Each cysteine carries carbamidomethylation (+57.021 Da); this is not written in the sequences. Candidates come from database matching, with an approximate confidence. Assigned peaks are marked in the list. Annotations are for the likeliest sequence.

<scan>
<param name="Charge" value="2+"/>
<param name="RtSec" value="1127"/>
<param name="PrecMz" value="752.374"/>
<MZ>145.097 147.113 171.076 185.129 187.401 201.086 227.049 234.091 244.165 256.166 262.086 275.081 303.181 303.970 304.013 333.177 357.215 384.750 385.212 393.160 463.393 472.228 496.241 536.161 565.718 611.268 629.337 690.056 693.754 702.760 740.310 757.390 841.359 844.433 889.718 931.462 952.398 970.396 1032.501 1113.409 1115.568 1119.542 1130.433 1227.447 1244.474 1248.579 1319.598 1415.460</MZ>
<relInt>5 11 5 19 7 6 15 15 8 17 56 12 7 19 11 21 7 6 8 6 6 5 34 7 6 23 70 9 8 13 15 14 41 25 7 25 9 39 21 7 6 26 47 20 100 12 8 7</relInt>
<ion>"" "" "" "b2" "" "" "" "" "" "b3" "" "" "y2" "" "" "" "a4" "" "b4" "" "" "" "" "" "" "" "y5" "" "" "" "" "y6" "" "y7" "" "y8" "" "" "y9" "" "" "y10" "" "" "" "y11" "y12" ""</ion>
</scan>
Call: LAAESTSSQPTQQR (very strong)
Mods: none; Monoisotopic mass: 1502.7325 Da; Protein's organism: Bos taurus; Order taken from the database: L1-A2, P10-Q12, Q13-R14
Probable second peptide in the scan: TCNCETEDYGEK, charge 2, m/z 753.28; its peaks: y1 = 147.113, b2 = 262.086, y3 = 333.177, y4 = 496.241, b4 = 536.161, y5 = 611.268, y6 = 740.310, y7 = 841.359, y8 = 970.396, y9 = 1130.433, y10 = 1244.474

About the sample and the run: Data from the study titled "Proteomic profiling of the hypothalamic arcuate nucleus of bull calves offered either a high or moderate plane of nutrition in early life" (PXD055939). The specimen is from Bos taurus. Experimental condition: material: hypothalamic arcuate nucleus. Digestion protease: trypsin. The peptide ions were fragmented by HCD; the mass spectrometer was Q Exactive HF.